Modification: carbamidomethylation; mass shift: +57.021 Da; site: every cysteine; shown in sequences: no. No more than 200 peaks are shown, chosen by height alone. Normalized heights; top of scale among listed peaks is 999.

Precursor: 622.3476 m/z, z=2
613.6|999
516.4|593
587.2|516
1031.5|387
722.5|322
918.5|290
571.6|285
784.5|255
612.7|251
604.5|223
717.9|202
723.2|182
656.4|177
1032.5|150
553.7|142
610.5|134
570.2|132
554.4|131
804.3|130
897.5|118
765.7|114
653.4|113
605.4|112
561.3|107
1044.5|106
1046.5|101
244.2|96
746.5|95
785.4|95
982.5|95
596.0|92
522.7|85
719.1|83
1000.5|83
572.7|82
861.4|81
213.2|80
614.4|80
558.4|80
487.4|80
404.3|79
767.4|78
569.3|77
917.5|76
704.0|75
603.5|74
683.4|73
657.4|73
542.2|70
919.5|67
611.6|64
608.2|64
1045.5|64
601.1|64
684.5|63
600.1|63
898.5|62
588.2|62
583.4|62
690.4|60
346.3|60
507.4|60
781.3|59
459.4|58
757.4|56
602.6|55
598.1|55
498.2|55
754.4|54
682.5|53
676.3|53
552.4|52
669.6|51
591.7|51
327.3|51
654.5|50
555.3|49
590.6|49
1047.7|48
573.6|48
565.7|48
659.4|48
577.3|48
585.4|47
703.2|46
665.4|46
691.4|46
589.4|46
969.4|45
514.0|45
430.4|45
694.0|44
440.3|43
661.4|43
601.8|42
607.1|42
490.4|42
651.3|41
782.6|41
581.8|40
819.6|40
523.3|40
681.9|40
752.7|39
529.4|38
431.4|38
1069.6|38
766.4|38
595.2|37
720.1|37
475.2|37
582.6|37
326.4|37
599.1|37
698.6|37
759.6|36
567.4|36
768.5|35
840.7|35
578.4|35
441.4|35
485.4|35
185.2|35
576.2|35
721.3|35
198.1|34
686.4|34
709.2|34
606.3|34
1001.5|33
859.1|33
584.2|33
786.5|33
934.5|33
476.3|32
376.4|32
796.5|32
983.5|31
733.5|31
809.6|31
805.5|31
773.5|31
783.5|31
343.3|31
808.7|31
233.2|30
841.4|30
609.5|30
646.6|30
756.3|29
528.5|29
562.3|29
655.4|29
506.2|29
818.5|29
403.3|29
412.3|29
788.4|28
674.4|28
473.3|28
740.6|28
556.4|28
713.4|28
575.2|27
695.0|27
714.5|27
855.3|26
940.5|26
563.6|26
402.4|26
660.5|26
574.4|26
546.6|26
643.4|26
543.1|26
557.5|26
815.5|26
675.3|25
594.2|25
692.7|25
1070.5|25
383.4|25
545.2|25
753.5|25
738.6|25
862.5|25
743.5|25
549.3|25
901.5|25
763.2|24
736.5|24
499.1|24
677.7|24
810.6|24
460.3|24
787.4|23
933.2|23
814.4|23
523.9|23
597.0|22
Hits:
  LVLGDSTAGSVPK (confidence 0.99)
Mods: none; Calculated mass: 1242.6820 Da; Precursor error: -1.1 ppm; Bond coverage: 8 of 12; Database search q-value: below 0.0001; Protein's organism: Magallana gigas; Measured neutral mass: 1242.681 Da
Marked peaks:
  213.2 b2
  244.2 y2
  487.4 y5
  498.2 b5
  499.1 b5 iso1
  516.4 y11++
  558.4 y6
  613.6 precursor-H2O++
  686.4 b7
  746.5 y8
  757.4 b8
  814.4 b9
  861.4 y9
  862.5 y9 iso1
  918.5 y10
  919.5 y10 iso1
  982.5 b11-H2O
  983.5 b11-H2O iso1
  1000.5 b11
  1001.5 b11 iso1
  1031.5 y11
  1032.5 y11 iso1

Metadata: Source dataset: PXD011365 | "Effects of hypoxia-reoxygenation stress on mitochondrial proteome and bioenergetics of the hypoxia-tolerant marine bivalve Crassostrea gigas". Sample source (organism): Magallana gigas. The sample: material: gill mitochondria; extract: phosphoprotein-enriched mitochondrial proteins. Proteins were subjected to digestion with trypsin. Fragment m/z values are accurate only to about 0.5.